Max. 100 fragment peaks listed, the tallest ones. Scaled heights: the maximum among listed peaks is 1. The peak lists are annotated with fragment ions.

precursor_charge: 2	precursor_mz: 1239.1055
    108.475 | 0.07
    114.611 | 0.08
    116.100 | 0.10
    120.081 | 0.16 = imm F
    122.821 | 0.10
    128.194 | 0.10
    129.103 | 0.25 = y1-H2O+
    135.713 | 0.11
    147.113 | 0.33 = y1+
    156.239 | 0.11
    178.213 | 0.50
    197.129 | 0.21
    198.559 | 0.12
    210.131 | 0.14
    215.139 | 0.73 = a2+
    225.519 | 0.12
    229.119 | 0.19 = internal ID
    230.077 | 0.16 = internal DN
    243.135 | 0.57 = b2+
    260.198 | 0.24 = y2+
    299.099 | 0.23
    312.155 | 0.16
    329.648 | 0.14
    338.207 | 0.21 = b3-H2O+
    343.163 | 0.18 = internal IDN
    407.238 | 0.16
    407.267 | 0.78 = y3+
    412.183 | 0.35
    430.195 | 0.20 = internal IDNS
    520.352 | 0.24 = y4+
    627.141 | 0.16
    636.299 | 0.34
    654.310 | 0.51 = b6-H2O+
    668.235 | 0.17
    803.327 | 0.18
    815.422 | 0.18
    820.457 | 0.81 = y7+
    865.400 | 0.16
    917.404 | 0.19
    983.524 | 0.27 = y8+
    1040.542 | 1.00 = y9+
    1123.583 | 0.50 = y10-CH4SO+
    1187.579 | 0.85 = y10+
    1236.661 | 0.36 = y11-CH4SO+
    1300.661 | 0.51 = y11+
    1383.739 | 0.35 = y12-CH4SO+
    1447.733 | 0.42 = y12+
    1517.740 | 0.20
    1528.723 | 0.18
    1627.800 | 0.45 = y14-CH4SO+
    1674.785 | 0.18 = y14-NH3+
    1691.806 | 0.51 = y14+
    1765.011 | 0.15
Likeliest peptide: EIIDNSIDEFIM(+15.99)GYGNEIFIK via the M+1 peak
How sure: strong
Chemical formula: C112H170N24O37S
Calculated mass: 2475.1879 Da
Intensity explained: 70%
Observed mass: 2476.196 Da (M+1 peak)

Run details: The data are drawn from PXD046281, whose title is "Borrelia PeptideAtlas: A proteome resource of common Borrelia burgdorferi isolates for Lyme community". The sample was sourced from Borreliella burgdorferi. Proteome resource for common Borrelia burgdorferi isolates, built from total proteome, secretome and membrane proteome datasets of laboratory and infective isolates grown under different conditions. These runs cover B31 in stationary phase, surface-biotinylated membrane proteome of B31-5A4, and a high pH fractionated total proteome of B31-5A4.